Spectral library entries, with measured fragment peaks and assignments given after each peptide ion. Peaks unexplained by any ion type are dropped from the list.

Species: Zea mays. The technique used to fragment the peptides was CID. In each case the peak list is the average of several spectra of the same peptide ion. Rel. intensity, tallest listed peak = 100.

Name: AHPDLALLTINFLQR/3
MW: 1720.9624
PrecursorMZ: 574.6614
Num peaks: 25
303.172 8 y2
326.164 10 int. PDL
397.201 14 int. PDLA
416.254 14 y3
421.174 6 b4
506.263 8 a5
510.284 11 int. PDLAL
534.259 18 b5
563.322 33 y4
577.301 8 a6
605.294 62 b6
623.365 6 int. PDLALL
660.336 12 y5-NH3
677.362 100 y5
690.383 12 a7
718.378 75 b7
773.417 10 y6-NH3
790.445 46 y6
803.469 7 a8
831.461 26 b8
874.472 12 y7-NH3
891.492 56 y7
914.499 22 b9-H2O
932.508 14 b9
1004.575 15 y8
Confidence in the match: 99%

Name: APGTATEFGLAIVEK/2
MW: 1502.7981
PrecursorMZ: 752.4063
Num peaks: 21
276.151 13 y2
327.160 22 b4
375.221 30 y3
398.197 16 b5
481.233 12 b6-H2O
559.336 18 y5
628.286 26 b7
707.870 18 y14-H2O(2+)
716.878 100 y14(2+)
743.390 65 parent-H2O(2+)
747.355 11 a8
775.355 16 b8
876.511 48 y8
917.459 16 a10
945.456 18 b10
1005.535 51 y9
1016.493 25 b11
1106.597 43 y10
1129.577 12 b12
1177.634 33 y11
1228.633 20 b13
Confidence in the match: 99%